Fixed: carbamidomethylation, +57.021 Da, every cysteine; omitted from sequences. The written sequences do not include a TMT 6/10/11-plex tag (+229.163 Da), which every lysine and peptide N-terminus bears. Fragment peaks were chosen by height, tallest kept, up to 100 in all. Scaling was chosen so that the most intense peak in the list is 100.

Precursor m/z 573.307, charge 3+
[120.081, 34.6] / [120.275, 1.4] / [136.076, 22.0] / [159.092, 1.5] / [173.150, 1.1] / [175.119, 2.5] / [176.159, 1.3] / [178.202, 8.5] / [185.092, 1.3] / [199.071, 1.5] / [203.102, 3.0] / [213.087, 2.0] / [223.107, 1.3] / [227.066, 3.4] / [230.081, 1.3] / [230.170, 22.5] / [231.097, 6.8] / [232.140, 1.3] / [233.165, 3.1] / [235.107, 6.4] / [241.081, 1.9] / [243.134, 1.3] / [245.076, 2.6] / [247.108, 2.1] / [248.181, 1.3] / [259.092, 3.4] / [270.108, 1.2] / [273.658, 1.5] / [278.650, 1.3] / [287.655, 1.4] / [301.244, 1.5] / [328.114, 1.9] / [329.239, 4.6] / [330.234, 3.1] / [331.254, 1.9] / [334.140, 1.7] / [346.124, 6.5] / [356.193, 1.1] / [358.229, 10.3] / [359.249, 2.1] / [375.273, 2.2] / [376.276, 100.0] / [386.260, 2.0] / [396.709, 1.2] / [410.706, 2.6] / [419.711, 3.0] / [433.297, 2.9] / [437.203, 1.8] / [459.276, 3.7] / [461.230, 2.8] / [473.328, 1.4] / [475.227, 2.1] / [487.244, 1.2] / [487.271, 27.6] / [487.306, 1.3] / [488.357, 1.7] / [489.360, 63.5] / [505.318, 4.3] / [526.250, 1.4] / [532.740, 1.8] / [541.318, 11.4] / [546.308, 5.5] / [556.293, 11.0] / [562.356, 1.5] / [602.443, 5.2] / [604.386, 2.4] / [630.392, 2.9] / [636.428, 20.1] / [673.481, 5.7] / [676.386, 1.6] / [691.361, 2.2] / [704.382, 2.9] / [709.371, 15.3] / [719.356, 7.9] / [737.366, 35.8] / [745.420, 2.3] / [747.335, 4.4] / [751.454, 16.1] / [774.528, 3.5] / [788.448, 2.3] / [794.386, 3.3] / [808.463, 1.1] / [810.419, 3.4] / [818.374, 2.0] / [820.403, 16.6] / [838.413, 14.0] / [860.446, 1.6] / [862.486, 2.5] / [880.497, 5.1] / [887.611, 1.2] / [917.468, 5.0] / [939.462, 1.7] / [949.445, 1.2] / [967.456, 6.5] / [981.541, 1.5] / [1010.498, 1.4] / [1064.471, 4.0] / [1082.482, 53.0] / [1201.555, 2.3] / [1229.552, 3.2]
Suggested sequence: QESYTEDFIK (0.99)
Elemental formula: C72[13C]8H122N14[15N]2O25
Calculated monoisotopic mass: 1716.8976 Da
Explained intensity: 78%
Protein: Small ribosomal subunit protein uS9m (Mrps9, Q9D7N3)
Residues: 66-75
Measured neutral mass: 1716.899 Da
Stretches of unproven order: S3-Y4
Fragment matches:
120.081	immonium F
136.076	immonium Y
203.102	internal-TE-28
213.087	internal-TE-18
227.066	internal-ED-18
230.170	cleaved tag
231.097	internal-TE
245.076	internal-ED
328.114	internal-TED-18
330.234	a1
346.124	internal-TED
358.229	b1
359.249	y1-17
376.276	y1
459.276	a2
487.271	b2
489.360	y2
546.308	a3
556.293	b3-18
636.428	y3
709.371	a4
719.356	b4-18
737.366	b4
751.454	y4
810.419	a5
820.403	b5-18
838.413	b5
862.486	y5-18
880.497	y5
939.462	a6
949.445	b6-18
967.456	b6
981.541	y6
1064.471	b7-18
1082.482	b7
1201.555	a8
1229.552	b8
Probably mixed in: VPDYPGDDGSVLVR [z=3] - y1 175.119, b3 541.318, y6 630.392, b4 704.382, y7 745.420, y8 860.446, y9 917.468

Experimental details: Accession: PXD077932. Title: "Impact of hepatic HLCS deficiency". The material is from Mus musculus. Conditions of this sample: run type: fraction series; material: liver; genotype: Hlcs floxed; time: 24 h fasted; tmt mix: eGFP-injected control and iCre-injected Hlcs liver knockout; fraction: 18. Proteins were cut into peptides with trypsin. The instrument in this experiment was Orbitrap Fusion Lumos; ions were fragmented by HCD.